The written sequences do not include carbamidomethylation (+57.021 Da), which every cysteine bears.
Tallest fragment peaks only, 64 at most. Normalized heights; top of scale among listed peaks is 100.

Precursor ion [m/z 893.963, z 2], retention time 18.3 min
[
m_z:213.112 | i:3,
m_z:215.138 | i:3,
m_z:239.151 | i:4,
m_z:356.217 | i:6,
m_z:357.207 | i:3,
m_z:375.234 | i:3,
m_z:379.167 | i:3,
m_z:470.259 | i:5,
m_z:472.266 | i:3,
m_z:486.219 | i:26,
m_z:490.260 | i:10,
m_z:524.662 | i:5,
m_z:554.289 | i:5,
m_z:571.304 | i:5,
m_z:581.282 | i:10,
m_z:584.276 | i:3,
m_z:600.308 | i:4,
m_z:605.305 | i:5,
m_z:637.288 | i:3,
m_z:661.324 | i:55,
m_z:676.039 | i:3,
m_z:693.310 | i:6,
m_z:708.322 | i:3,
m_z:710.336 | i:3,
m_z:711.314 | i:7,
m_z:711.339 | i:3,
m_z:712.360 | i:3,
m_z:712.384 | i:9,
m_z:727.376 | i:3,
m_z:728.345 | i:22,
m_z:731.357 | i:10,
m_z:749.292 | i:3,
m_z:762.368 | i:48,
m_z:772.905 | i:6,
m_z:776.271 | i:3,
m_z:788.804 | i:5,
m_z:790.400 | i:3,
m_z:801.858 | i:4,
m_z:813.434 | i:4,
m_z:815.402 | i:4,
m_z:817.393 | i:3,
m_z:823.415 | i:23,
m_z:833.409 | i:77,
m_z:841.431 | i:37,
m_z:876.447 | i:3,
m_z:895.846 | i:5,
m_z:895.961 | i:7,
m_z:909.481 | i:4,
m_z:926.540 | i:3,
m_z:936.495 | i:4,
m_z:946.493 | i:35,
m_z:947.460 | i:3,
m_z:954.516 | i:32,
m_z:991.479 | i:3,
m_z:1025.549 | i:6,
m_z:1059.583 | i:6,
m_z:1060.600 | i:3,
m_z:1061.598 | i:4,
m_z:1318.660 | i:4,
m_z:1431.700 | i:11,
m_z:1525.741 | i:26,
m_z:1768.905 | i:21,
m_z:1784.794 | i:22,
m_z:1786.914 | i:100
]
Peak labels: a2 = 215.138 | b3 = 356.217 | y3 = 375.234 | b4 = 470.259 | INEE internal = 486.219 | y4 = 490.260 | y6 = 661.324 | b6-H2O = 710.336 | b6-NH3 = 711.314 | b6 = 728.345 | y7 = 762.368 | y14++ = 772.905 | a7 = 813.434 | y8-H2O = 815.402 | b7-H2O = 823.415 | y8 = 833.409 | b7 = 841.431 | b8-H2O = 936.495 | y9 = 946.493 | b8 = 954.516 | b9 = 1025.549 | y10 = 1059.583 | y13 = 1431.700 | parent = 1786.914
Likeliest peptide: ELINEELIATGNDVTR
Certainty: 0.99
Alternative assignments: n/a
Modifications: none | Elemental formula: C75H127N21O29 | Calculated mass: 1785.9109 Da | Explained intensity: 70% | Bond coverage: 10 of 15 | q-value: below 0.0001 | Protein match: Polyphosphoinositide phosphatase (FIG4, P42837) | Position in protein: 624-639 | Protein's organism: Saccharomyces cerevisiae | Residues whose order the peaks leave open: E1-L2, G11-N12, V14-R16

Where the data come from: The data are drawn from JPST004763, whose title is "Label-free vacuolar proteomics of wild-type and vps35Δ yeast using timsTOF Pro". The biological source of the sample is Saccharomyces cerevisiae. Experimental condition: strain: BY4741; material: isolated vacuoles; genotype: vps35 deletion; time: stationary phase. Proteins were subjected to digestion with trypsin. The instrument was timsTOF Pro.